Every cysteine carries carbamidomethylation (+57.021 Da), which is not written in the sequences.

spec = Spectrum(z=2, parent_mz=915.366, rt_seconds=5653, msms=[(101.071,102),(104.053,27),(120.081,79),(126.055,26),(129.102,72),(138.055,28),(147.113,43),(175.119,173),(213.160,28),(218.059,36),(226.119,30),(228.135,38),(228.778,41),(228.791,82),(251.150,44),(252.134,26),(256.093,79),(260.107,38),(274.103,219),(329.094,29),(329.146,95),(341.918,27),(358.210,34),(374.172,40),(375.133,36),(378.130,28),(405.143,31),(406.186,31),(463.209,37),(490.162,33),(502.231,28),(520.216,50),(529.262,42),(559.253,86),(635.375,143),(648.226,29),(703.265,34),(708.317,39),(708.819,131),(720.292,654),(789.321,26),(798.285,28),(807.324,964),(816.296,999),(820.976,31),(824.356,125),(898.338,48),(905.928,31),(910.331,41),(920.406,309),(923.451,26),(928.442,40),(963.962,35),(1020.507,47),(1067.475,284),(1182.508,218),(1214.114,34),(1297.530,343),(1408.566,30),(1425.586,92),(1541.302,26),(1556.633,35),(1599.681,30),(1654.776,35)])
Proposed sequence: ASDMQDDFISPCGACR
Estimated probability: 99%
Calculated mass: 1828.7179 Da | Matched intensity: 59% | From protein: Cytidine deaminase (CDA, P32320) | Protein positions: 88-103 | Organism: Homo sapiens | Order not shown by the fragments: A1-D3, P11-C12, A14-C15
Marked peaks: y7 (807.324) | y6 (720.292) | y11 (1297.530) | y8 (920.406) | y9 (1067.475) | b3 (274.103) | y10 (1182.508) | y1 (175.119) | immonium Q (101.071) | y12 (1425.586) | immonium F (120.081) | b3-H2O (256.093) | b8 (910.331) | internal MQ (260.107) | y4 (463.209) | internal CG (218.059) | internal DMQ (375.133) | y13 (1556.633) | y6-NH3 (703.265) | internal DMQD (490.162) | y3 (406.186) | b4 (405.143) | y12-NH3 (1408.566) | b6 (648.226) | internal DDF (378.130) | immonium M (104.053) | y7-H2O (789.321)

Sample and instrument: The sample analysed here came from Homo sapiens. Sample details: material: stimulated saliva; extract: LysC and trypsin digest; method: nano-LC C18 reversed phase, Q Exactive HF, top12 DDA HCD. Fragmented by HCD.